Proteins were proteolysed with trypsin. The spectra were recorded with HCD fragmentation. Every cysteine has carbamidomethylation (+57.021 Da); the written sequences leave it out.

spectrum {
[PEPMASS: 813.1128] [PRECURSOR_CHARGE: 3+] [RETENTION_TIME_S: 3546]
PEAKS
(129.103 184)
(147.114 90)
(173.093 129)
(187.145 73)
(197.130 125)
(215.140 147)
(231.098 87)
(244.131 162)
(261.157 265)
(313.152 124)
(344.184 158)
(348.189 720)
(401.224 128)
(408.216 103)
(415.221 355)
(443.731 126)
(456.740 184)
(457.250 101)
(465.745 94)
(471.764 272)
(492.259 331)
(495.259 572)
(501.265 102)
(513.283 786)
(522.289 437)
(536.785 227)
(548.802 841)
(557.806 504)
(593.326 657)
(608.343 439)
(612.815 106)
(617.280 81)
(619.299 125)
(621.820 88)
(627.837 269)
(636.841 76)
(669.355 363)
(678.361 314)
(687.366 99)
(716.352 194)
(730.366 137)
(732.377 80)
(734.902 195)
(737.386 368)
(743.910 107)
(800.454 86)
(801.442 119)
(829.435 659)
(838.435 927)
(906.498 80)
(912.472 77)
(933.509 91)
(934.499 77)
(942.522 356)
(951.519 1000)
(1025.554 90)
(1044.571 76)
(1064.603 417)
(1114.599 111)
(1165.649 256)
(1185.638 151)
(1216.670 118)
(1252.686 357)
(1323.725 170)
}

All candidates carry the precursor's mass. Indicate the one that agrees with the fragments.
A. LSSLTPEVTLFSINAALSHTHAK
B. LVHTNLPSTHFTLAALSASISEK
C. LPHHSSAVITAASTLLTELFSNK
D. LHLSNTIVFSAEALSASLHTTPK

C fits best. Matches (b and y ions) = 2 for A, 2 for B, 26 for C and 3 for D.

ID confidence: high
Identified fragments: y1-H2O 129.10, y1 147.11, TA internal 173.09, IT-CO internal 187.15, IT-H2O internal 197.13, IT internal 215.14, TE internal 231.10, y2-NH3 244.13, y2 261.16, LTE internal 344.18, y3 348.19, b8^2 415.22, b9^2 471.76, y4 495.26, b10-H2O^2 513.28, b10^2 522.29, b11-H2O^2 548.80, b11^2 557.81, b12^2 593.33, y5 608.34, PHHSSA internal 617.28, b13-H2O^2 627.84, b13^2 636.84, b14-H2O^2 678.36, b14^2 687.37, b7 730.37, b15-H2O^2 734.90, y6 737.39, b15^2 743.91, b16^2 800.45, a8 801.44, b8 829.44, y7 838.44, b18-H2O^2 906.50, y8-NH3 934.50, b9 942.52, y8 951.52, b10-H2O 1025.55, y9 1064.60, b11 1114.60, y10 1165.65, b12 1185.64, y11 1252.69, y12 1323.73